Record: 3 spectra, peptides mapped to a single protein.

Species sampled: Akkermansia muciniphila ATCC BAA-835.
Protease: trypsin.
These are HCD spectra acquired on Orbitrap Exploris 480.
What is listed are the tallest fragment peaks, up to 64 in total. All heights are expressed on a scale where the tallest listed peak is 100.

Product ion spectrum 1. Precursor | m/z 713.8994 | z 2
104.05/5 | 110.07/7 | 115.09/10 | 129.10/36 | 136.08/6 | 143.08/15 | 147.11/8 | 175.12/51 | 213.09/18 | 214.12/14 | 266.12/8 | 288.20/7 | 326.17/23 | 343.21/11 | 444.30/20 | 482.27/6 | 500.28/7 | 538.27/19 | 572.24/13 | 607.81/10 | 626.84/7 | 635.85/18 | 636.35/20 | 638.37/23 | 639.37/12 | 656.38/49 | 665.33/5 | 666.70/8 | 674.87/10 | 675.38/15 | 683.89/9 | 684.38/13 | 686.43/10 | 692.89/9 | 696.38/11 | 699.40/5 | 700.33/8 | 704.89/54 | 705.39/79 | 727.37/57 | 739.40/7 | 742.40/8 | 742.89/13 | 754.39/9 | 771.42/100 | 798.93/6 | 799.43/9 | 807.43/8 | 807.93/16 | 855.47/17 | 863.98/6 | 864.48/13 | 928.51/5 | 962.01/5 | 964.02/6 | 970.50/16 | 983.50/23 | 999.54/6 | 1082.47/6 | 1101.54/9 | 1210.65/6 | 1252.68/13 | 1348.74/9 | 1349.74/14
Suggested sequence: RWLISDPDLRR (0.98)
Peaks accounted for:
175.12,y1
213.09,internal DP
326.17,internal PDL
444.30,y3
482.27,internal PDLR
500.28,internal WLIS
626.84,b10++
635.85,y10++
636.35,y10++ iso1
638.37,b5-H2O
639.37,b5-NH3
656.38,b5
704.89,parent-H2O++
705.39,parent-NH3++
754.39,b6-NH3
771.42,b6
983.50,b8
1252.68,b10

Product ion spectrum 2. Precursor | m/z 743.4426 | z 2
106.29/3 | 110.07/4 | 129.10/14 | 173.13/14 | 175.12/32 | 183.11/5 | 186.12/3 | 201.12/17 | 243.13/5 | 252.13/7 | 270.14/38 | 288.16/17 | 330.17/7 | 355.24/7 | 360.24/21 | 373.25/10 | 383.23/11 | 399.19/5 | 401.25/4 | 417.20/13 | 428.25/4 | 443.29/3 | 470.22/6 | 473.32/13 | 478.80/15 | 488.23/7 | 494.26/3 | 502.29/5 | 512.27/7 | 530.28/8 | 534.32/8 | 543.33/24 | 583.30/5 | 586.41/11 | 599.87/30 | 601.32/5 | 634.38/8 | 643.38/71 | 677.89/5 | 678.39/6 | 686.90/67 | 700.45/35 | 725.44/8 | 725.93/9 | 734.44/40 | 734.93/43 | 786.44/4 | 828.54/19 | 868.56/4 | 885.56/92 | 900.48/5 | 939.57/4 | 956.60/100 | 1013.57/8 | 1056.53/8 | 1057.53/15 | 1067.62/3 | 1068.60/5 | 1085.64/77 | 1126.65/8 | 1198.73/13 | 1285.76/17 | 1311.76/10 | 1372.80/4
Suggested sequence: LSSLEAGKNLLGKR (0.99)
Peaks accounted for:
173.13,a2
175.12,y1
183.11,b2-H2O
186.12,internal GK
201.12,b2
243.13,internal LE
270.14,b3-H2O
288.16,b3
330.17,internal SLE
360.24,y3
417.20,internal SSLE
443.29,y8++
473.32,y4
478.80,y9++
502.29,a5
512.27,b5-H2O
530.28,b5
534.32,y10-H2O++
543.33,y10++
583.30,b6-H2O
586.41,y5
599.87,y11++
601.32,b6
634.38,y12-H2O++
643.38,y12++
677.89,y13-H2O++
678.39,y13-NH3++
686.90,y13++
700.45,y6
734.44,parent-H2O++
734.93,parent-NH3++
828.54,y7
885.56,y8
900.48,b9
939.57,y9-NH3
956.60,y9
1013.57,b10
1085.64,y10
1126.65,b11
1198.73,y11
1285.76,y12
1311.76,b13
1372.80,y13

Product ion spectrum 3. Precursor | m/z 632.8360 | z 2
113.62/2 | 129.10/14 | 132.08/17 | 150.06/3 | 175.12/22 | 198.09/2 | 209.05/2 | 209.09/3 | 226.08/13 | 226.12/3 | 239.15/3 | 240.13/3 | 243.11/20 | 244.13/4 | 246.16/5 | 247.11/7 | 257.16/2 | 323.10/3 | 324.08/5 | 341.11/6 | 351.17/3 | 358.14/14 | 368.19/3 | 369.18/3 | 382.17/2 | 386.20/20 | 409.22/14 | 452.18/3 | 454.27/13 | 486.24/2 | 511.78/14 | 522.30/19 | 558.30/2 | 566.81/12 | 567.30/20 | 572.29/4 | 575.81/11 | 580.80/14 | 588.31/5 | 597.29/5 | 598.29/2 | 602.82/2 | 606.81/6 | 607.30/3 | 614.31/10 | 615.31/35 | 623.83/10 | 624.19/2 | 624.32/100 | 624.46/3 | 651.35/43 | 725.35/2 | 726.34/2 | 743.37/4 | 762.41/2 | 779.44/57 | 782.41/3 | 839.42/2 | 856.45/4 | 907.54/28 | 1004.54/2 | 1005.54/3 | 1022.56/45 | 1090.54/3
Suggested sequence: NQDKKEIYAR (0.99)
Peaks accounted for:
175.12,y1
226.08,b2-NH3
243.11,b2
244.13,internal DK
246.16,y2
341.11,b3-NH3
358.14,b3
409.22,y3
454.27,y7++
511.78,y8++
522.30,y4
566.81,y9-H2O++
567.30,y9-NH3++
575.81,y9++
597.29,b5-NH3
623.83,parent-H2O++
624.32,parent-NH3++
651.35,y5
725.35,b6-H2O
726.34,b6-NH3
743.37,b6
762.41,y6-NH3
779.44,y6
839.42,b7-NH3
856.45,b7
907.54,y7
1004.54,y8-H2O
1005.54,y8-NH3
1022.56,y8

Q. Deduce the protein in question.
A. Verru_Chthon cassette protein A (Amuc_0172, B2ULX2).

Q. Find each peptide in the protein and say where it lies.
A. RWLISDPDLRR (136-146), LSSLEAGKNLLGKR (147-160), NQDKKEIYAR (186-195).

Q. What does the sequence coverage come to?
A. The coverage comes to 35 of 1299 residues, or 3%.